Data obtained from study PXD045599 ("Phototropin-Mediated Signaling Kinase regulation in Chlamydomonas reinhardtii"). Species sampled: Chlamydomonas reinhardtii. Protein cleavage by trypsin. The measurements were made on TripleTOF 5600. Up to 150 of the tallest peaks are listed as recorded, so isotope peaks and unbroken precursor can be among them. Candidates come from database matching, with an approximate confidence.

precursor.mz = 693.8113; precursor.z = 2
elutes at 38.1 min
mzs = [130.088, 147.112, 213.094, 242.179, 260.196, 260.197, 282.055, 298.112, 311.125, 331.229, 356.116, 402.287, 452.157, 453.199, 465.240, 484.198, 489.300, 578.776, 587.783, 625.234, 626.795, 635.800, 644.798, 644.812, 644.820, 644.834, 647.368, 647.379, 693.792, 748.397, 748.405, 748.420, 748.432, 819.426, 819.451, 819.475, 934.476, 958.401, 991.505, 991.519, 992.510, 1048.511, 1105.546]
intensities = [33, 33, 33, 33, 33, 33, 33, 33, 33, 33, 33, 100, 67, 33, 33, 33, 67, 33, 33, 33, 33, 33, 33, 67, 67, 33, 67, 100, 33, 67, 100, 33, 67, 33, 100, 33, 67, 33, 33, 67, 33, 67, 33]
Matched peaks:
- y1-NH3, 130.088
- y1, 147.112
- y2, 260.197
- b5-H3PO4, 298.112
- y3, 331.229
- y5, 489.300
- y14-H3PO4²⁺, 587.783
- p-H3PO4²⁺, 644.812
- y7, 647.368
- p²⁺, 693.792
- y8, 748.420
- y9, 819.451
- y10, 934.476
- b13-H3PO4, 958.401
- y11, 991.505
- y11 M+1, 992.510
- y12, 1048.511
- y13, 1105.546
Proposed sequence: GGS(+79.97)GGGDATGTSAALK, 0.99
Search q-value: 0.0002 | Protein match: Uncharacterized protein (CHLRE_06g263250v5, A0A2K3DMT2) | Taxon: Chlamydomonas reinhardtii | Order not shown by the fragments: G1-S3, G10-T11, S12-A13